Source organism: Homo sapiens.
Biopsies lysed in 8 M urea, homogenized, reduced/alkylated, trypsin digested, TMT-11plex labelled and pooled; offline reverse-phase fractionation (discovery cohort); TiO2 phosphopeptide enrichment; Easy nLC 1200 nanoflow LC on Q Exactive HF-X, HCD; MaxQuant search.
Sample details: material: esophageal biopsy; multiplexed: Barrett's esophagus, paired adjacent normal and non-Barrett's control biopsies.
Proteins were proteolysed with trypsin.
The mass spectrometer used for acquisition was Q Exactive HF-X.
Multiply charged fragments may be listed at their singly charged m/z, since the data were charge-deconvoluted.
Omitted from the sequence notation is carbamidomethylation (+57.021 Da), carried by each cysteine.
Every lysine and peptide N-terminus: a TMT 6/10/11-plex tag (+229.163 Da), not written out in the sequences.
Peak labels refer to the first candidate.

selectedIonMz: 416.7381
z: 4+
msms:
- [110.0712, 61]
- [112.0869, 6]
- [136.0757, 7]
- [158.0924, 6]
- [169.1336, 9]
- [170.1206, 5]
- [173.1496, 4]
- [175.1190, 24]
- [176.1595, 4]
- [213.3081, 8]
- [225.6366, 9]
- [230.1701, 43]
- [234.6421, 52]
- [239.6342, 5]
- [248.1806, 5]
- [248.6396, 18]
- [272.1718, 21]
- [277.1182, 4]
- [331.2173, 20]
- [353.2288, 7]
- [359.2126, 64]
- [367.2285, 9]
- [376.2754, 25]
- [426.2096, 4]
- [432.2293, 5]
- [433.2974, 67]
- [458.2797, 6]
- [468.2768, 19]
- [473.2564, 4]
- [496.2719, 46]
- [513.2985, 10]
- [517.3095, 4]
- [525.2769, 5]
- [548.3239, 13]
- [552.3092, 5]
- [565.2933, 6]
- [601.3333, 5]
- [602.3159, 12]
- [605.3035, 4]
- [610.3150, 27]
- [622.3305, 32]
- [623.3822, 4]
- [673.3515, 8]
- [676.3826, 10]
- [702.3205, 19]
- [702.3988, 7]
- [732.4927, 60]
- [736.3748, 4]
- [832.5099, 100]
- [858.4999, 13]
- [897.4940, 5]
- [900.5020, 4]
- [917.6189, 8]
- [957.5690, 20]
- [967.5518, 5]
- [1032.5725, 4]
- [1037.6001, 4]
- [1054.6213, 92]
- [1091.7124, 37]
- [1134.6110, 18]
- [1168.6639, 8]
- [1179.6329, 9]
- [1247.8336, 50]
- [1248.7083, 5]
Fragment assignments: 1054.6213 [y8], 433.2974 [y2], 359.2126 [b1], 110.0712 [imm. H], 496.2719 [b2], 230.1701 [intact tag], 622.3305 [internal PVRGPD], 610.3150 [b3], 376.2754 [y1], 331.2173 [a1], 957.5690 [y7], 468.2768 [a2], 248.6396 [b2^2+], 548.3239 [y3], 858.4999 [y6], 1168.6639 [y9], 353.2288 [internal PVR], 702.3988 [y5], 112.0869 [imm. R-NH3], 239.6342 [b2-H2O^2+], 426.2096 [internal RGPD], 1037.6001 [y8-NH3], 473.2564 [b6-NH3^2+]
Hits: {"EHNPVRGPDGK": 0.99}
PTMs: only the fixed ones
Molecular formula: C66[13C]8H120N20[15N]2O21
Calculated monoisotopic mass: 1662.9207 Da
Bonds covered: 9 of 10
From protein: Serine protease inhibitor Kazal-type 5 (SPINK5, Q9NQ38)
Protein positions: 513-523
Organism: Homo sapiens
Neutral mass: 1662.923 Da
Residues the ladder does not order: G7-P8